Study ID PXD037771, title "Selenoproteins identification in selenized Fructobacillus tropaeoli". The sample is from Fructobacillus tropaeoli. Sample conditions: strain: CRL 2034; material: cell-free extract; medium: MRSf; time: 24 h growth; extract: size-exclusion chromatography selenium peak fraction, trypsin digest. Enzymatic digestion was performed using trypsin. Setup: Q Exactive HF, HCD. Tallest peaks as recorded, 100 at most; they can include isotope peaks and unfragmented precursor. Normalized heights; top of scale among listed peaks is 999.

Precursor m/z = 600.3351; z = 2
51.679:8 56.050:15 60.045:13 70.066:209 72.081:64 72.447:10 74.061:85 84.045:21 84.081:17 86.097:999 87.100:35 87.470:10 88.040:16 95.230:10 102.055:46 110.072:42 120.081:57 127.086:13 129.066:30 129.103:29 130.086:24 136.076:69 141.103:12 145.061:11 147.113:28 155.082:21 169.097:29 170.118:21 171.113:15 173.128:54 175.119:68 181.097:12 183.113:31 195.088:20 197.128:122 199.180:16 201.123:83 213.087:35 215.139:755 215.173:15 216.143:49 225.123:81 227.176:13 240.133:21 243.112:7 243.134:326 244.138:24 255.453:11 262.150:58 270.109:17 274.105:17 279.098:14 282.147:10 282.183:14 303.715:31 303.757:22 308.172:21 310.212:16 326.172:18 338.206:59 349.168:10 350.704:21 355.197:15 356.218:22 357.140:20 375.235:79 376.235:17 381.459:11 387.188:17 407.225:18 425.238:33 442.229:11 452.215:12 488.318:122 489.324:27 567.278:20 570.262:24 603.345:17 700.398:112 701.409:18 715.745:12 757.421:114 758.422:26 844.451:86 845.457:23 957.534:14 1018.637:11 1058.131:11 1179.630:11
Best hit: EILSGPDILSR
P(correct): 99%
Modified residues: none; Formula: C52H90N14O18; Monoisotopic mass: 1198.6558 Da; Precursor error: -0.1 ppm; Explained intensity: 77%; Organism: Fructobacillus tropaeoli; Observed mass: 1198.656 Da; Stretches of unproven order: E1-I2
Annotation: 60.05 = S immonium, 70.07 = P immonium, 84.05 = E-H2O immonium, 86.10 = L/I immonium, 87.10 = L/I immonium 13C, 88.04 = D immonium, 102.06 = a_1, 127.09 = int(GP-CO), 145.06 = int(SG), 155.08 = int(GP), 173.13 = int(LS-CO), 175.12 = y_1, 183.11 = int(LS-H2O), 199.18 = int(IL-CO), 201.12 = int(LS), 213.09 = int(PD), 215.14 = a_2, 216.14 = a_2 13C, 225.12 = b_2-H2O, 227.18 = int(IL), 243.13 = b_2, 244.14 = y_2-H2O, 262.15 = y_2, 270.11 = int(GPD), 326.17 = int(PDI), 338.21 = b_3-H2O, 350.70 = y_6²⁺, 355.20 = int(LSGP), 356.22 = b_3, 357.14 = int(SGPD), 375.24 = y_3, 376.24 = y_3 13C, 425.24 = b_4-H2O, 488.32 = y_4, 489.32 = y_4 13C, 603.35 = y_5, 700.40 = y_6, 757.42 = y_7, 758.42 = y_7 13C, 844.45 = y_8, 845.46 = y_8 13C, 957.53 = y_9